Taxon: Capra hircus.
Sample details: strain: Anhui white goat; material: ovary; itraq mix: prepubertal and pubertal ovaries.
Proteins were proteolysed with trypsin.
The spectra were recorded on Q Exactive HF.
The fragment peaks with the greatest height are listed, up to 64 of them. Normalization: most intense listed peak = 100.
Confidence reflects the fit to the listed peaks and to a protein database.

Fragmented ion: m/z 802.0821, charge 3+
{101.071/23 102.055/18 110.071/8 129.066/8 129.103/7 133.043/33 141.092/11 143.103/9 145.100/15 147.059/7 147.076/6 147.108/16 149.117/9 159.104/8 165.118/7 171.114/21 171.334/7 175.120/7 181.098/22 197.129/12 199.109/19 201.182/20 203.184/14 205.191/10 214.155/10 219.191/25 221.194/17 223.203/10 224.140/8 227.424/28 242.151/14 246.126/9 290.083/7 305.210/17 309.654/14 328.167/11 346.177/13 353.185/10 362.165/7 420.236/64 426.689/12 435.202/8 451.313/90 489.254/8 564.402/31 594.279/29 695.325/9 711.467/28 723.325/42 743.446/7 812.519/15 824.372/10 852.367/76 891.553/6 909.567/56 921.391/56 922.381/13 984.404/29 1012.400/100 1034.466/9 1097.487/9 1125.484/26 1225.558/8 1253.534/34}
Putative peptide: (itraq8)-DC(pam)EEC(cam)IQLEPTFIK(itraq8) (confidence 90%)
Modifications: an iTRAQ 8-plex tag on the N-terminus, propionamide on C2, carbamidomethylation on C5 and an iTRAQ 8-plex tag on K14
Mass error: -1.3 ppm
Intensity explained: 65%
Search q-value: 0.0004
Neutral mass: 2403.224 Da
Residues whose order the peaks leave open: L8-E9
Annotated peaks:
y1 +K(itraq8): 451.31
y2 +I: 564.40
y3 +F: 711.47
y4 +T: 812.52
y5 +P: 909.57
b1 +(itraq8)-D: 420.24
b2 +C(pam): 594.28
b3 +E: 723.33
b4 +E: 852.37
b5 +C(cam): 1012.40
b6 +I: 1125.48
b7 +Q: 1253.53
y5-H2O: 891.55
a3: 695.33
a4: 824.37
a5: 984.40
a6: 1097.49
internal-PT-H2O: 181.10
internal-PT: 199.11
internal-IQ-CO: 214.16
internal-IQ: 242.15
internal-PTF-H2O: 328.17
internal-PTF: 346.18
Q immonium: 101.07
E immonium: 102.06
C(cam) immonium: 133.04
tag ion: 305.21